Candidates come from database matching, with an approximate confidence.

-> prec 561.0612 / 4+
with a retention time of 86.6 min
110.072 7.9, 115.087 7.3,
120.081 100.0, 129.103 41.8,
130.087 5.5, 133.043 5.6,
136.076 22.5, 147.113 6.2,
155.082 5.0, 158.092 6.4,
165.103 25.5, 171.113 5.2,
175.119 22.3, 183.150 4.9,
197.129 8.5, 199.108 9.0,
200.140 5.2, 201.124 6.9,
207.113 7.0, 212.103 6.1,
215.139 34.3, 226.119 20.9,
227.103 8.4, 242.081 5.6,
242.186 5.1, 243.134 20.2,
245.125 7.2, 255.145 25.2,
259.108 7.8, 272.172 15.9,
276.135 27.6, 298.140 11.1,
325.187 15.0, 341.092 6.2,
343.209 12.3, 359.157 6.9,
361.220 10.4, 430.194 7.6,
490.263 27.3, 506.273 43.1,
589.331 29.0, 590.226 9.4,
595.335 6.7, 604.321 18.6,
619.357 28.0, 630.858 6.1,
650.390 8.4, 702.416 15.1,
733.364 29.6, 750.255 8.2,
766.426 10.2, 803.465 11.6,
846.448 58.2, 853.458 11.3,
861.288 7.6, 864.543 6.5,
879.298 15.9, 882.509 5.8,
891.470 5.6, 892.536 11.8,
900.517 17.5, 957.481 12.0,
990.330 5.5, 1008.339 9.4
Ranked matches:
  KVASRPGPVPEAAQSFLYAPR (99%)
Molecular formula: C102H161N29O28 | Monoisotopic mass: 2240.2066 Da | Precursor error: +4.1 ppm | Bonds covered: 10 of 20 | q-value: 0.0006 | Protein match: Myosin-14 (Myh14, Q6URW6) | Position in protein: 12-32 | Measured neutral mass: 2240.216 Da | Order taken from the database: K1-V9, P10-A12
Matched peaks:
110.072 7.9 ?, 115.087 7.3 ?,
120.081 100.0 F immonium, 129.103 41.8 ?,
130.087 5.5 ?, 133.043 5.6 ?,
136.076 22.5 Y immonium, 147.113 6.2 ?,
155.082 5.0 ?, 158.092 6.4 y1-NH3,
165.103 25.5 ?, 171.113 5.2 ?,
175.119 22.3 y1, 183.150 4.9 ?,
197.129 8.5 ?, 199.108 9.0 ?,
200.140 5.2 ?, 201.124 6.9 ?,
207.113 7.0 ?, 212.103 6.1 ?,
215.139 34.3 ?, 226.119 20.9 ?,
227.103 8.4 ?, 242.081 5.6 ?,
242.186 5.1 ?, 243.134 20.2 ?,
245.125 7.2 y4-NH3²⁺, 255.145 25.2 y2-NH3,
259.108 7.8 ?, 272.172 15.9 y2,
276.135 27.6 ?, 298.140 11.1 internal-PEA,
325.187 15.0 ?, 341.092 6.2 ?,
343.209 12.3 y3, 359.157 6.9 ?,
361.220 10.4 ?, 430.194 7.6 ?,
490.263 27.3 ?, 506.273 43.1 y4,
589.331 29.0 ?, 590.226 9.4 ?,
595.335 6.7 b12²⁺, 604.321 18.6 ?,
619.357 28.0 y5, 630.858 6.1 b13²⁺,
650.390 8.4 ?, 702.416 15.1 ?,
733.364 29.6 ?, 750.255 8.2 ?,
766.426 10.2 y6, 803.465 11.6 ?,
846.448 58.2 ?, 853.458 11.3 y7,
861.288 7.6 ?, 864.543 6.5 a9,
879.298 15.9 ?, 882.509 5.8 ?,
891.470 5.6 ?, 892.536 11.8 b9,
900.517 17.5 ?, 957.481 12.0 ?,
990.330 5.5 ?, 1008.339 9.4 ?

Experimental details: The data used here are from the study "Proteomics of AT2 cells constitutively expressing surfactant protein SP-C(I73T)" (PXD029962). Material from Mus musculus was analysed. The sample: strain: C57BL/6J; material: isolated lung alveolar type 2 cells; genotype: wild type (WT/CreERT). The proteins had been digested by trypsin. MS instrument: Q Exactive HF | fragmentation: HCD.